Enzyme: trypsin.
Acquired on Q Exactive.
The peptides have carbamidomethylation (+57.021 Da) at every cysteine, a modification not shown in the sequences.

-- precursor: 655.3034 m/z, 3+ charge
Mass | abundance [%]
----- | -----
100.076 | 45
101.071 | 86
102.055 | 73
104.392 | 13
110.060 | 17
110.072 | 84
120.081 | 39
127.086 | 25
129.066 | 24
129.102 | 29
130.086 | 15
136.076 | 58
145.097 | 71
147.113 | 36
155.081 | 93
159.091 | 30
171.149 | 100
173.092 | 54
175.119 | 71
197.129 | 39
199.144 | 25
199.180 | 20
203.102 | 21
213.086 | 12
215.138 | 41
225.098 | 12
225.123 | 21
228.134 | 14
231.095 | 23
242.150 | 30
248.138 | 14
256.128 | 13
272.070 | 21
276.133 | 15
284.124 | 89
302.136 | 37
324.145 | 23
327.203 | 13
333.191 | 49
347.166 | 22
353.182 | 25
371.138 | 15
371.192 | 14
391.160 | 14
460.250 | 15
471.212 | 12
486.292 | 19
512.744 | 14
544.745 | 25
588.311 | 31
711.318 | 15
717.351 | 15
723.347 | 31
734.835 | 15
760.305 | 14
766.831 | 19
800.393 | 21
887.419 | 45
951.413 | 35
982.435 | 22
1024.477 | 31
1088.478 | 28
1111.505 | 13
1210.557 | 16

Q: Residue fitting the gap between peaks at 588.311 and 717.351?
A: Observed difference: 129.040. Matching residue: glutamate (E). Residue mass: 129.043.

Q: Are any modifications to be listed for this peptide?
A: Yes. Mods: oxidation on M10.

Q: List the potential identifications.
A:
1. ATEIQFWHSM(+15.99)EGALGDR [0.99]

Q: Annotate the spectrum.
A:
101.071 Q immonium
102.055 E immonium
110.072 H immonium
120.081 F immonium
129.066 internal-GA
145.097 a(2)
155.081 b(2)-H2O
159.091 W immonium
173.092 b(2)
175.119 y(1)
203.102 internal-TE-CO
213.086 internal-TE-H2O
225.098 internal-HS
231.095 internal-TE
242.150 internal-IQ
248.138 internal-QF-CO
276.133 internal-QF
284.124 b(3)-H2O
302.136 b(3)
324.145 internal-WH
347.166 y(3)
353.182 internal-EIQ-H2O
371.192 internal-EIQ
460.250 y(4)
471.212 internal-FWH
512.744 y(10)-CH4SO^2+
544.745 y(10)^2+
588.311 y(6)
711.318 y(12)^2+
717.351 y(7)
766.831 y(13)-NH3^2+
800.393 y(8)-CH4SO
887.419 y(9)-CH4SO
951.413 y(9)
1024.477 y(10)-CH4SO
1088.478 y(10)
1210.557 y(11)-CH4SO

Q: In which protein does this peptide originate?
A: sn-glycerol-3-phosphate-binding periplasmic protein UgpB (L490_2727, A0ABR4RK66), residues 25 to 41.

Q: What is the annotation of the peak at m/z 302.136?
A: The peak at m/z 302.136 is b(3): the first 3 residues (ATE), charge 1+.

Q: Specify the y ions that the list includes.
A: y1, y3, y4, y6, y7, y9, y10 and y12.